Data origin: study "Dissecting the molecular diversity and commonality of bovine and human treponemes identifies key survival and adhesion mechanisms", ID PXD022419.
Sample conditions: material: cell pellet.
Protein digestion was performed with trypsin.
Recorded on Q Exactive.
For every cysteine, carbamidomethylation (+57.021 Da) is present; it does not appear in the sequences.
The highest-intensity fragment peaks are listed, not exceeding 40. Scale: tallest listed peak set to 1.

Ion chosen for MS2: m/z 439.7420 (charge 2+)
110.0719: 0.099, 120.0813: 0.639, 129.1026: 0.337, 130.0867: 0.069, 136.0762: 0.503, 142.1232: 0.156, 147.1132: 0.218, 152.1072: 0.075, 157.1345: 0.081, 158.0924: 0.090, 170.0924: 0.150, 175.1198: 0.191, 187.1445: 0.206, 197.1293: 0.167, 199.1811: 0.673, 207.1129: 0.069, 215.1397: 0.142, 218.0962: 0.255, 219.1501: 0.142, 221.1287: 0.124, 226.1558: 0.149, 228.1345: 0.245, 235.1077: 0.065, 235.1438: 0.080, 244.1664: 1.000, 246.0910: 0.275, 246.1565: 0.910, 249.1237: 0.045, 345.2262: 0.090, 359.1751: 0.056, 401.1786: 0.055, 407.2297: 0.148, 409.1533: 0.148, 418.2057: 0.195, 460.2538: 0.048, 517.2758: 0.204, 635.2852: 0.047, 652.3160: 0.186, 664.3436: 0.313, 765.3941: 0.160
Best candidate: LTFVGDAR
How sure: near certain, 99%
Modifications: none | Mass error: +4.2 ppm | Matched intensity: 37% | Backbone bonds with an ion: 6 of 7 | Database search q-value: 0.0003 | Stretches of unproven order: G5-D6
Peaks accounted for:
110.0719: 0.099 ?, 120.0813: 0.639 imm F, 129.1026: 0.337 ?, 130.0867: 0.069 ?, 136.0762: 0.503 ?, 142.1232: 0.156 ?, 147.1132: 0.218 ?, 152.1072: 0.075 ?, 157.1345: 0.081 ?, 158.0924: 0.090 y1-NH3, 170.0924: 0.150 ?, 175.1198: 0.191 y1, 187.1445: 0.206 a2, 197.1293: 0.167 b2-H2O, 199.1811: 0.673 ?, 207.1129: 0.069 ?, 215.1397: 0.142 b2, 218.0962: 0.255 ?, 219.1501: 0.142 ?, 221.1287: 0.124 ?, 226.1558: 0.149 ?, 228.1345: 0.245 ?, 235.1077: 0.065 ?, 235.1438: 0.080 ?, 244.1664: 1.000 ?, 246.0910: 0.275 ?, 246.1565: 0.910 y2, 249.1237: 0.045 ?, 345.2262: 0.090 ?, 359.1751: 0.056 ?, 401.1786: 0.055 y4-NH3, 407.2297: 0.148 ?, 409.1533: 0.148 ?, 418.2057: 0.195 y4, 460.2538: 0.048 ?, 517.2758: 0.204 y5, 635.2852: 0.047 ?, 652.3160: 0.186 ?, 664.3436: 0.313 y6, 765.3941: 0.160 y7